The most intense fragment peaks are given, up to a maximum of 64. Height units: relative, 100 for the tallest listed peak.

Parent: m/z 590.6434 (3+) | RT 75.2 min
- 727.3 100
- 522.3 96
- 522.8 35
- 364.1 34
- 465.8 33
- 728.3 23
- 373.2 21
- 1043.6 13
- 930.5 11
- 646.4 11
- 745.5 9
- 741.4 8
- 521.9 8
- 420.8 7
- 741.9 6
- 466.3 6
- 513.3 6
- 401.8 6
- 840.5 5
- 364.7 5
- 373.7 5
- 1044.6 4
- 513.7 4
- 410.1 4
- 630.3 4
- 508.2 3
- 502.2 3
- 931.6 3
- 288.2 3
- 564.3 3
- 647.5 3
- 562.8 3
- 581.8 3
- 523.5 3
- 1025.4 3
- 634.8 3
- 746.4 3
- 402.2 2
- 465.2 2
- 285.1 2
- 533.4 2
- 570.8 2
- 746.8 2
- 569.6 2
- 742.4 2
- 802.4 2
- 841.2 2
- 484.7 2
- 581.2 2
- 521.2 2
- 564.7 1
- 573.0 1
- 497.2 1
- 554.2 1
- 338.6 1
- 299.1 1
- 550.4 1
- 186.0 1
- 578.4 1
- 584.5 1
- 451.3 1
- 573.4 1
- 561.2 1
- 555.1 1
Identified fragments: y_4 (502.2), y_6 +GA (630.3), y_7 +P (727.3), y_7(2+) (364.1), y_8 +L (840.5), y_8(2+) (420.8), y_10 +GQ (1025.4), y_11(2+) +V (562.8), b_2 +(tmtpro)-DI (533.4), b_3 +L (646.4), b_4 +V (745.5), b_4(2+) (373.2), b_6 +GQ (930.5), b_6(2+) (465.8), b_7 +L (1043.6), b_7(2+) (522.3), b_8(2+) +P (570.8), b_3 isotope (647.5), y_7 isotope (728.3), b_4 isotope (746.4), b_6 isotope (931.6), b_7 isotope (1044.6)
Sequences that fit: {"(tmtpro)-DILVGQLPGAC(cam)EHG": "99%"}
PTMs: a TMTpro tag on the N-terminus and carbamidomethylation on C11; Chemical formula: C70[13C]7H125N19[15N]2O24S; Theoretical neutral mass: 1768.9103 Da; Mass error: -1.1 ppm; Matched intensity: 72%; Protein match: Glutamine synthetase family protein (KY5_2596, A0A291Q867); Residues: 46-59; Neutral mass: 1768.908 Da; Termini: one end was not made by the enzyme

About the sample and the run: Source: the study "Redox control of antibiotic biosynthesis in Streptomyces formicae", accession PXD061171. The sample was taken from Streptomyces formicae. Recorded for this sample: material: whole-cell biomass; medium: SFM agar; time: 5 days growth. Digestion of the proteins employed trypsin. Instrument used: Orbitrap Eclipse. Fragmentation used: CID. MS2 resolution: low (0.5 m/z tolerance).